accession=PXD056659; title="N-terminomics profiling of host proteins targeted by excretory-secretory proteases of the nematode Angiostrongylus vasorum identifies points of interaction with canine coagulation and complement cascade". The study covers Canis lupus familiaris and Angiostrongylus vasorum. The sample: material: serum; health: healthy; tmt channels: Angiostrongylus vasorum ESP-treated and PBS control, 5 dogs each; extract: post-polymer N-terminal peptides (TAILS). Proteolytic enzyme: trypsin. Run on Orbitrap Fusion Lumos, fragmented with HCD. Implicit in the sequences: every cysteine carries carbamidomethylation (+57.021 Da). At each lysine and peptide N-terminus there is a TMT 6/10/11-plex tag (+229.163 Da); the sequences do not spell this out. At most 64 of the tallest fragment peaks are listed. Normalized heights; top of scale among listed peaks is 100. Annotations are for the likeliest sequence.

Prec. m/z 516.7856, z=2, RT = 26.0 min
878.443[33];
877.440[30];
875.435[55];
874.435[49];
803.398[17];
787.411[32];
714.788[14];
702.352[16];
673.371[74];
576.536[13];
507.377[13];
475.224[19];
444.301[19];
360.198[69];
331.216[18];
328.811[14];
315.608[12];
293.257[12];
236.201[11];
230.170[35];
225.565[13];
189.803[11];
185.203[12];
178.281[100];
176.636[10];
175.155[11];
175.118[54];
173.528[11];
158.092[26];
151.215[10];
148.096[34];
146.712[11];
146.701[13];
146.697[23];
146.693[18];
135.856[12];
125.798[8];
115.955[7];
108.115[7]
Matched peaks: [(175.118, "y1+ +R"), (360.198, "y3+ +NA"), (475.224, "y4+ +D"), (702.352, "y6+ +LN"), (331.216, "b1+ +T"), (444.301, "b2+ +L"), (673.371, "b4+ +ND"), (787.411, "b5+ +N"), (158.092, "y1-NH3+"), (230.170, "cleaved tag")]
Best match: TLNDNAR (secure, 99%)
Modifications: only the fixed ones
Formula: C39[13C]4H74N13[15N]O15
Mass error: +0.4 ppm
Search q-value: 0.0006
Observed mass: 1031.557 Da
Residues whose order the peaks leave open: none